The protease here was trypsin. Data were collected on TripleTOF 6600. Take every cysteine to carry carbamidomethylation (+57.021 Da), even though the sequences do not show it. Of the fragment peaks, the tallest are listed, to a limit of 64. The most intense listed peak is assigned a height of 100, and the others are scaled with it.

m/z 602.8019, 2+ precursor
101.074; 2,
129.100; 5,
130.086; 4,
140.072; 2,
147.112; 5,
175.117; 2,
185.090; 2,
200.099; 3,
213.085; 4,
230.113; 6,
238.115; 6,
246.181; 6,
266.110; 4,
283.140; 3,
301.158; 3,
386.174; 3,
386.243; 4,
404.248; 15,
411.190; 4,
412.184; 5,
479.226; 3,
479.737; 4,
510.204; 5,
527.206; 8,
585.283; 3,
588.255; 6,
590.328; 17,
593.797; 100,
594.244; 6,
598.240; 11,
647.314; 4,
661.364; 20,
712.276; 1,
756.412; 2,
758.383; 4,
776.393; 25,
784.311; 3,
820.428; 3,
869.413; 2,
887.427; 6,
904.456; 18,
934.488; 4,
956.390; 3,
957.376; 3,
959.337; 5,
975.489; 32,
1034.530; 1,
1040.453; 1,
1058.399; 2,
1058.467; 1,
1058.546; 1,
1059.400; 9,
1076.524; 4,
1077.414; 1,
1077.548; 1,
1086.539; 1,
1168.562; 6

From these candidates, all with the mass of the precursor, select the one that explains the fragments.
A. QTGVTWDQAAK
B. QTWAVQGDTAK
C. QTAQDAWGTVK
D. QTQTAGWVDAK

Option C: QTAQDAWGTVK.

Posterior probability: 99%
Annotation: y1-H2O 129.10, y1-NH3 130.09, y1 147.11, b2-NH3 213.09, b2 230.11, y2 246.18, b3-H2O 283.14, y4-H2O 386.24, y4 404.25, b4-NH3 412.18, y9-NH3 2+ 479.74, b5-NH3 527.21, y5 590.33, p-H2O 2+ 593.80, b6-NH3 598.24, y6 661.36, y7-H2O 758.38, y7 776.39, y8-NH3 887.43, y8 904.46, y9 975.49, y10 1076.52